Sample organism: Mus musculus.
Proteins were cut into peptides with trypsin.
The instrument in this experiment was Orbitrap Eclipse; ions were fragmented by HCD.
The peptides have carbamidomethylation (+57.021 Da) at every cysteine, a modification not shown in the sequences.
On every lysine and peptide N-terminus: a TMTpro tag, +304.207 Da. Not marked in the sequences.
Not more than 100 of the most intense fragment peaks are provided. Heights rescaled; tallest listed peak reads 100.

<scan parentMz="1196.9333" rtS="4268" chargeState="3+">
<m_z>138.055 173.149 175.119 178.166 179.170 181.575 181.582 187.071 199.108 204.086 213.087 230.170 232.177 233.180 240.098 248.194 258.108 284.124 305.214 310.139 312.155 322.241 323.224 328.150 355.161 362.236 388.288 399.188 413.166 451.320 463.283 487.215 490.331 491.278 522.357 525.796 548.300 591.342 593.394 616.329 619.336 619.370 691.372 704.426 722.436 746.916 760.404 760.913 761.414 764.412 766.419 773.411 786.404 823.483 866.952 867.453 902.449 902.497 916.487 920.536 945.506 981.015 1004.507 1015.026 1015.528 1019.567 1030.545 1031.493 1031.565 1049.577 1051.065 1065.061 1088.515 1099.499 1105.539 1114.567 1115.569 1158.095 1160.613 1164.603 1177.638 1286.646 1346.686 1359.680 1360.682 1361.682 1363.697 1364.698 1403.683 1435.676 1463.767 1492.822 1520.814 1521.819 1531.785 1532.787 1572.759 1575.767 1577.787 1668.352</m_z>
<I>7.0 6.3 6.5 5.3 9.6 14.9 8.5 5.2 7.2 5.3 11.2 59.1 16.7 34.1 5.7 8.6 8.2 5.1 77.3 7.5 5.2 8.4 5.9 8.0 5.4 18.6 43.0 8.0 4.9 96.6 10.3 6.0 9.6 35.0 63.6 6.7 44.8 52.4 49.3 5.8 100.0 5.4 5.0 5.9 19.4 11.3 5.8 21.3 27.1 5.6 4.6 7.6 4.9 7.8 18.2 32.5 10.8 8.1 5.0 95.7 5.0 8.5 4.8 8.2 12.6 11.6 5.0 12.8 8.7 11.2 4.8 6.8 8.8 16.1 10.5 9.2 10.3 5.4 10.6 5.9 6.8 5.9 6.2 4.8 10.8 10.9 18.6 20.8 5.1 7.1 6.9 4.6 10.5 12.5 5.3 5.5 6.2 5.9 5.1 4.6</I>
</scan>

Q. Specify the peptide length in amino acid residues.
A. Residues: 26.

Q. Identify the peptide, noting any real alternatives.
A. GEGAPGEEGKPDVQS(+79.97)VGEQEPTEAAK (very high, 99%)

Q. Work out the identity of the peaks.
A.
187.071 → internal-EG
199.108 → internal-PT
213.087 → internal-PD
240.098 → internal-EQ-18
258.108 → internal-EQ
284.124 → internal-PGE
305.214 → tag ion
310.139 → internal-EPT-18
312.155 → internal-PDV
328.150 → internal-EPT
355.161 → internal-QEP
362.236 → b1
399.188 → internal-PTEA
413.166 → internal-PGEE
451.320 → y1
463.283 → a2
490.331 → internal-GK
491.278 → b2
522.357 → y2
548.300 → b3
591.342 → a4
593.394 → y3
619.336 → b4
619.370 → internal-EGK
704.426 → y4-18
722.436 → y4
760.913 → b10^2
761.414 → b10^2 13C
773.411 → b6
823.483 → y5
866.952 → b12^2
867.453 → b12^2 13C
902.449 → b7
916.487 → b13^2
920.536 → y6
1015.026 → b15-98^2
1015.528 → b15-98^2 13C
1031.493 → b8
1031.565 → y7-18
1049.577 → y7
1088.515 → b9
1160.613 → y8-17
1177.638 → y8
1346.686 → y10-17
1363.697 → y10
1364.698 → y10 13C
1492.822 → a10
1520.814 → b10
1521.819 → b10 13C
1531.785 → y12-98
1532.787 → y12-98 13C